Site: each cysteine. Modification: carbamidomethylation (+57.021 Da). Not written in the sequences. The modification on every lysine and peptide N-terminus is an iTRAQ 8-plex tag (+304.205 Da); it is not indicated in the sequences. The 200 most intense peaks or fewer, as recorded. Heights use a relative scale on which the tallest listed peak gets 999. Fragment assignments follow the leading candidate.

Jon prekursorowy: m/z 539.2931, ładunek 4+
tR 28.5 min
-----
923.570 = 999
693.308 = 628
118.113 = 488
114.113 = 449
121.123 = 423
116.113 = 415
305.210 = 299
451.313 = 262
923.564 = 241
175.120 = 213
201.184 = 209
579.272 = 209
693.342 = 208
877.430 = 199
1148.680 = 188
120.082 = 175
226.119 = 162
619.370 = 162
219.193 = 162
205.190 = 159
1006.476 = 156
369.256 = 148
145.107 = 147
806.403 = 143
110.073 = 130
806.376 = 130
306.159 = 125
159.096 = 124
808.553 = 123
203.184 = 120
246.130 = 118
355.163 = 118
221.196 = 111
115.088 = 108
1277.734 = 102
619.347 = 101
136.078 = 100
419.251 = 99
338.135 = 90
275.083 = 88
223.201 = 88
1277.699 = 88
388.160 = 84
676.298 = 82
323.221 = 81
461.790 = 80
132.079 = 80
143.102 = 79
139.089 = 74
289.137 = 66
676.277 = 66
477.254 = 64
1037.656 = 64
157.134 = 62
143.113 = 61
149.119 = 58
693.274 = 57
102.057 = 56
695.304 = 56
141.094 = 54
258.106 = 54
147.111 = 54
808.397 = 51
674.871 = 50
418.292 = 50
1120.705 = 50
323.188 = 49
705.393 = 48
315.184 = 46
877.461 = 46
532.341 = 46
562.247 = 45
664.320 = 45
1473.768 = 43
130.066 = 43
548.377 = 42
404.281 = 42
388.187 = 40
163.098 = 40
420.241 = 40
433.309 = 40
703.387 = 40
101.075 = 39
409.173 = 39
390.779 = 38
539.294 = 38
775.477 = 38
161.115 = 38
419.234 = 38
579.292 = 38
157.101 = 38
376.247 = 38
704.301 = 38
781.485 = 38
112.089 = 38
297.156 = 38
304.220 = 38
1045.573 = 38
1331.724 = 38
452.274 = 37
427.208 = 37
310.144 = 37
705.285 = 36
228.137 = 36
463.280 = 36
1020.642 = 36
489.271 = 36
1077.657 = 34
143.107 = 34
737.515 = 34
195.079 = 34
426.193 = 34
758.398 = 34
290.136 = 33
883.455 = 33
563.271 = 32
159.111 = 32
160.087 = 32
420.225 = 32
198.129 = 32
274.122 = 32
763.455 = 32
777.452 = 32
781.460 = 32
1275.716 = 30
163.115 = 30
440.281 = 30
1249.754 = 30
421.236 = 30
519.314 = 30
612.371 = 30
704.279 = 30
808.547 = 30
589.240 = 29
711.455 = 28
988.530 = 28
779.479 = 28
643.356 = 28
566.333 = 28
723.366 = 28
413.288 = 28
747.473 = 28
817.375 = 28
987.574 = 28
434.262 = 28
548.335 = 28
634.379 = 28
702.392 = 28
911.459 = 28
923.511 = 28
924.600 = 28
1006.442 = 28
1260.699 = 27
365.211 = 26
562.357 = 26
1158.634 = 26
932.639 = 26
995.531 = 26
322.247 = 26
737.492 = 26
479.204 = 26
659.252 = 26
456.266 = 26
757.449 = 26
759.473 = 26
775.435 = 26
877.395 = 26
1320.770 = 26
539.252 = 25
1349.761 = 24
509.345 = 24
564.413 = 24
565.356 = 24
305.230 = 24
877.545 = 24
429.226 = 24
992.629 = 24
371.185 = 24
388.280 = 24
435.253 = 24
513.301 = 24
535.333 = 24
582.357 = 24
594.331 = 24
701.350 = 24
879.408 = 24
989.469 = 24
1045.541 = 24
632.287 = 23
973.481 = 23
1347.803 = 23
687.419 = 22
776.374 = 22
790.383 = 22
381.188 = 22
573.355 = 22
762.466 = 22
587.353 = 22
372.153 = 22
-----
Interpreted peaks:
175.120	y1 +R
306.159	y2 +M
419.251	y3 +L
579.272	y4 +C
290.136	y4++
693.308	y5 +N
806.403	y6 +I
877.430	y7 +A
1006.476	y8 +E
737.515	b1 +K
369.256	b1++
808.553	b2 +A
923.570	b3 +D
1020.642	b4 +P
1148.680	b5 +Q
1277.734	b6 +E
289.137	y2-NH3
562.247	y4-NH3
676.298	y5-NH3
989.469	y8-NH3
566.333	b5-NH3++
1260.699	b6-NH3
1331.724	b7-NH3
992.629	a4
539.294	p++++
355.163	internal-PQE
305.210	cleaved tag
114.113	reporter
116.113	reporter
118.113	reporter
121.123	reporter
Top candidate: KADPQEAINCLMR
Confidence in the match: firm
PTMs: only the fixed ones
Error: -5.3 ppm
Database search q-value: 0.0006
Species: Felis catus
Measured neutral mass: 2153.143 Da
Order not fixed by the main ion series: none

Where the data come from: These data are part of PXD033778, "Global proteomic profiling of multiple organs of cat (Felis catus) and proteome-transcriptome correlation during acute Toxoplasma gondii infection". Sample origin: Felis catus. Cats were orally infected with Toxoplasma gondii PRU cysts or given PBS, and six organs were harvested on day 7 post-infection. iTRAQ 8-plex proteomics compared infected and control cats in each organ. Conditions of this sample: time: 7 days post-infection. The protein sample was treated with trypsin for digestion. MS/MS acquired on TripleTOF 5600.